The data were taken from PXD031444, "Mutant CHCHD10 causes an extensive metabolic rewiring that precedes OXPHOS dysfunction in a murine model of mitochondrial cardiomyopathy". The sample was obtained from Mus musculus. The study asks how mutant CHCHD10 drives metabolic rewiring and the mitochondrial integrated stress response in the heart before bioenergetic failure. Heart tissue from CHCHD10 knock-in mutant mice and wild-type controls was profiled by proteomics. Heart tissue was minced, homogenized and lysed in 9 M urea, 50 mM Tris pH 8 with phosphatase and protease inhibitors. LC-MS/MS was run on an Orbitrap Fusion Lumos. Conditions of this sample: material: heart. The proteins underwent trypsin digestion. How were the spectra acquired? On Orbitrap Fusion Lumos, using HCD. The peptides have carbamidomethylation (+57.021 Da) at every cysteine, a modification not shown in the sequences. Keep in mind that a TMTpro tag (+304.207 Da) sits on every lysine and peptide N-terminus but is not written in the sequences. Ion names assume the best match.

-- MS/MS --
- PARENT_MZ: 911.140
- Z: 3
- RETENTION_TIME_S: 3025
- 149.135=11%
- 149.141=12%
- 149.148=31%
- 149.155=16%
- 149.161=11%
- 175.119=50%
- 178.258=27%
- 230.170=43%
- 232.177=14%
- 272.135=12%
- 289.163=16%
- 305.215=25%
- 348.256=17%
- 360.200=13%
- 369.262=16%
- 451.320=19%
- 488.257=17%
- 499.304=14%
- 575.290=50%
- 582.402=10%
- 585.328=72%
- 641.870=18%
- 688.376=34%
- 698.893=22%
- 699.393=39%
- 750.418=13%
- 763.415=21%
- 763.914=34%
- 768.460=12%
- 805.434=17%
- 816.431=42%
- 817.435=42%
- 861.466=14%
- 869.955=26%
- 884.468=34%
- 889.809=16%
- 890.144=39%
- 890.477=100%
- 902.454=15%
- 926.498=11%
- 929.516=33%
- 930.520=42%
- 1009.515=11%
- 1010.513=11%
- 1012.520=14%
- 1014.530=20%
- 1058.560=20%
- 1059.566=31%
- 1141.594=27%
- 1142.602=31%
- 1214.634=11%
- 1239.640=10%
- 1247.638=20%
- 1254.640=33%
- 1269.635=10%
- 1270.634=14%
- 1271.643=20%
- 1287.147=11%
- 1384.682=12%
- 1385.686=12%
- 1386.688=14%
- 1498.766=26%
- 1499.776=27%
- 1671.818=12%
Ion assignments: 175.12: y1; 289.16: y2; 360.20: y3; 488.26: y4; 575.29: y5; 688.38: y6; 816.43: y7; 929.52: y8; 1058.56: y9; 369.26: b1(2+); 499.30: b3(2+); 585.33: b5(2+); 641.87: b6(2+); 698.89: b7(2+); 763.42: b8(2+); 272.14: y2-17; 1141.59: y10-64; 1270.63: y11-64; 1384.68: y12-64; 1269.64: b17-18(2+); 305.22: whole tag; 699.39: b7(2+)+i; 763.91: b8(2+)+i; 817.44: y7+i; 930.52: y8+i; 1059.57: y9+i; 1142.60: y10-64+i; 1271.64: y11-64+i; 1385.69: y12-64+i; 1386.69: y12-64+2i
Call: KMEGDLNEM(ox)EIQLSQANR via the M+1 peak, probability 90%
PTMs: oxidation on M9
Molecular formula: C101[13C]14H194N28[15N]4O39S2
Theoretical neutral mass: 2729.3973 Da
Explained intensity: 53%
Neutral mass: 2730.398 Da (M+1 peak)